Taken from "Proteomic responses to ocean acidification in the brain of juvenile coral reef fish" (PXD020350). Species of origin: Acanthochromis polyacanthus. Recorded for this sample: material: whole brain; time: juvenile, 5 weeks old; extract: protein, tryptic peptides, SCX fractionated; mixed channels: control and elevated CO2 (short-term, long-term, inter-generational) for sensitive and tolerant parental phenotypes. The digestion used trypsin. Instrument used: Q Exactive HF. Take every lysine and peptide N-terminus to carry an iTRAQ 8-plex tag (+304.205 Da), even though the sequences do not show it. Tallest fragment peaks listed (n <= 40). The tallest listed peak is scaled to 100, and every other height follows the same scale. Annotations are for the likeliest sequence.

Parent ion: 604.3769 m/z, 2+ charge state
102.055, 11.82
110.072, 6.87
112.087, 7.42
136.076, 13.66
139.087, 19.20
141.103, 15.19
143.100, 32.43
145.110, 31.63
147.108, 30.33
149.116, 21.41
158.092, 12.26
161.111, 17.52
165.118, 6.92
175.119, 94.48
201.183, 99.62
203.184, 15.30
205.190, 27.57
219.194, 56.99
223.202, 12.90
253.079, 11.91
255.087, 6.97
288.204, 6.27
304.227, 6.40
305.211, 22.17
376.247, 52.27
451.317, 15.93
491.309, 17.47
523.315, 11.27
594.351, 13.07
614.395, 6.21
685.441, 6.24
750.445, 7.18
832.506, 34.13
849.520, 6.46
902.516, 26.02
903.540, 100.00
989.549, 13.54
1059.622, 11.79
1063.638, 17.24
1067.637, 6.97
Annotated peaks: 175.119 [y1 +R], 288.204 [y2 +L], 614.395 [y6], 685.441 [y7 +A], 832.506 [y8 +F], 376.247 [b1 +A], 523.315 [b2 +F], 594.351 [b3 +A], 750.445 [b5 +VG], 849.520 [b6 +V], 158.092 [y1-NH3], 112.087 [imm. R-NH3], 305.211 [intact tag]
Plausible peptides:
  AFAVGVALR 0.99
Molecular formula: C49[13C]7H94N15[15N]O13; Calculated monoisotopic mass: 1206.7391 Da; Precursor error: +0.1 ppm; Intensity explained: 30%; Cleavages seen: 7 of 8; Measured neutral mass: 1206.739 Da; Order not fixed by the main ion series: V4-G5